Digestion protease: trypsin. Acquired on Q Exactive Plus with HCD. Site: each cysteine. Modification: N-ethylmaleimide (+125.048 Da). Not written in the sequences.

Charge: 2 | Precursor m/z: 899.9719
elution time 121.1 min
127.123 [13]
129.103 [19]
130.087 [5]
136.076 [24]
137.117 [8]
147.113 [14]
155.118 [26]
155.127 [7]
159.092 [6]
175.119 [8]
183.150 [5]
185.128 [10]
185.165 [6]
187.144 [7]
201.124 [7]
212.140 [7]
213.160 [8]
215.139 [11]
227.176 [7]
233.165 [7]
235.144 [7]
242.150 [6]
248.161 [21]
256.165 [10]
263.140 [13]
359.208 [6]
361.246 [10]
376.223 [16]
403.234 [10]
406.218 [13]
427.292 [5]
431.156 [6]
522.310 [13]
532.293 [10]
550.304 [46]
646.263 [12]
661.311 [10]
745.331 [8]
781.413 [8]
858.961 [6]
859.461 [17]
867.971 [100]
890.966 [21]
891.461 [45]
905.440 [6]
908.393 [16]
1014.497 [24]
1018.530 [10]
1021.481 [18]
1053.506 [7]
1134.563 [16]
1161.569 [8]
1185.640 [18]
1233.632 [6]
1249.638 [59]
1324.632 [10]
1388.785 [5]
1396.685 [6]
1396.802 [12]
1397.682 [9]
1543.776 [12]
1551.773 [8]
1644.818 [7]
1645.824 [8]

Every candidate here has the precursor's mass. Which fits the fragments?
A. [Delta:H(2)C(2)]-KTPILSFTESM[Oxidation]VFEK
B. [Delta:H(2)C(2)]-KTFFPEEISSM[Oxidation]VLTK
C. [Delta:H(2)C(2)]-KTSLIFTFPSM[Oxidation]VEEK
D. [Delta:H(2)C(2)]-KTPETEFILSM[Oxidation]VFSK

B: [Delta:H(2)C(2)]-KTFFPEEISSM[Oxidation]VLTK. Matched fragment ions of the b and y series: 5 for A, 14 for B, 5 for C and 5 for D.

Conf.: good
Annotated peaks: precursor-CH4SO(2+) = 867.971, y11 = 1249.638, b4 = 550.304, precursor-NH3(2+) = 891.461, b1 = 155.118, precursor-H2O(2+) = 890.966, y2 = 248.161, y1-H2O = 129.103, y11-CH4SO = 1185.640, y10-H2O = 1134.563, y1 = 147.113, a4 = 522.310, a1 = 127.123, y13 = 1543.776, int(LT) = 215.139, b3 = 403.234, b8 = 1018.530, y3 = 361.246, b4-H2O = 532.293, b2 = 256.165, b11-H2O(2+) = 661.311, y7 = 781.413, y14 13C = 1645.824, int(VL) = 213.160, b13 = 1551.773, int(LT-CO) = 187.144, int(IS) = 201.124, y14 = 1644.818, int(VL-CO) = 185.165, b7 = 905.440, y1-NH3 = 130.087